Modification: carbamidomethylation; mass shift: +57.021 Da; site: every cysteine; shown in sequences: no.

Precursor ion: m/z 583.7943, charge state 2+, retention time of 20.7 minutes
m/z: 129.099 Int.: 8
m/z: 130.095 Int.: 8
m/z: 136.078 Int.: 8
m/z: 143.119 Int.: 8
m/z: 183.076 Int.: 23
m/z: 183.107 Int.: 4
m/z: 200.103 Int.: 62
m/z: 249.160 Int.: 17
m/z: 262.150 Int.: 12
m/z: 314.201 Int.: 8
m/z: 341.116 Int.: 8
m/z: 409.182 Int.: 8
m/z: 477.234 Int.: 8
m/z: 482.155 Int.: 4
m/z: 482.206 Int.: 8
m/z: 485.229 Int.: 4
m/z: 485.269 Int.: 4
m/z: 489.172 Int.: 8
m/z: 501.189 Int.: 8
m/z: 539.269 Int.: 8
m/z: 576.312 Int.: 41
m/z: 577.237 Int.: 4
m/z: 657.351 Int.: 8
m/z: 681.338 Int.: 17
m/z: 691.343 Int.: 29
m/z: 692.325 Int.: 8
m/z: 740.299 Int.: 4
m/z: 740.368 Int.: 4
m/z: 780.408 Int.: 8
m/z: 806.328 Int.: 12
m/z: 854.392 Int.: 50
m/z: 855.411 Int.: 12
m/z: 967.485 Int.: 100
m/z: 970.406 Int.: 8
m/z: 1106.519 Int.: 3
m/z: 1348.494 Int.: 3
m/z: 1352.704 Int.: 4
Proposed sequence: AQIYDVSQSR, firm, 99%
Formula: C49H79N15O18 | Mass error: +1.1 ppm | Explained intensity: 62% | Backbone bonds with an ion: 6 of 9 | Organism: Cicer arietinum
Identified fragments:
136.08	Y immonium
183.08	b_2-NH3
200.10	b_2
262.15	y_2
477.23	y_4
539.27	y_9-H2O++
576.31	y_5
691.34	y_6
854.39	y_7
967.49	y_8

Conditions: The analysed material came from Cicer arietinum. Digestion enzyme: trypsin. Acquired on TripleTOF 6600.